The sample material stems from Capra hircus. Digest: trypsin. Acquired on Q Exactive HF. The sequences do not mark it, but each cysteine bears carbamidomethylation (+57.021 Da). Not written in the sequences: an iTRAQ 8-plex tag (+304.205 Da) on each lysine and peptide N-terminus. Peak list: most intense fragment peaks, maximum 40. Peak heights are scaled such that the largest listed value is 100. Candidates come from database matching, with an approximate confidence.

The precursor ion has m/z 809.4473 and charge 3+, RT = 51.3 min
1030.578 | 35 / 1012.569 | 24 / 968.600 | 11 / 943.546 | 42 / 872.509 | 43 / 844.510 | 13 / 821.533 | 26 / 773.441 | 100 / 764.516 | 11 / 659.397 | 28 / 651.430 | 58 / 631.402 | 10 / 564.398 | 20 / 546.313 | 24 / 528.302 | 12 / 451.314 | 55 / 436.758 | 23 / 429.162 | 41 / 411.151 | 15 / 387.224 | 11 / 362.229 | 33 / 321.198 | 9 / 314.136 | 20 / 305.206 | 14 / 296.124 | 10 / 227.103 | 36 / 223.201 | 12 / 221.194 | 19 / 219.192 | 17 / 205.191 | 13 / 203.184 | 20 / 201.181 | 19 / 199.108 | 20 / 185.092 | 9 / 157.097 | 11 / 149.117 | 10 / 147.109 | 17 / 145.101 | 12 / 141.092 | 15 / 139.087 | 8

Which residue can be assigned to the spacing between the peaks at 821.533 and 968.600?
The two peaks differ by 147.067; this matches phenylalanine (F), residue mass 147.068.

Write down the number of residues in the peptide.
18 residues long.

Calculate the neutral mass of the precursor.
Take the m/z, subtract 1.00728, multiply what remains by 3, and you get 2425.320 Da.

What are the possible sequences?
{"GPSLNVASPESDFGISLK": "very high"}

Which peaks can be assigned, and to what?
PS-CO internal = 157.097; PS internal = 185.092; PE-CO internal = 199.108; PE internal = 227.103; b1 = 362.229; PESD internal = 429.162; y1 = 451.314; b3-H2O = 528.302; b3 = 546.313; y2 = 564.398; a4 = 631.402; y3 = 651.430; b4 = 659.397; y4 = 764.516; b5 = 773.441; y5 = 821.533; a6 = 844.510; b6 = 872.509; b7 = 943.546; y6 = 968.600; b8-H2O = 1012.569; b8 = 1030.578

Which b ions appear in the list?
b1, b3, b4, b5, b6, b7 and b8.

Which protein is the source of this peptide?
AHNAK nucleoprotein (AHNAK, A0A452EQJ4), residues 5075 to 5092.

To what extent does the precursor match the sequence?
m/z calculated: 809.4511. Resulting error: -4.7 ppm.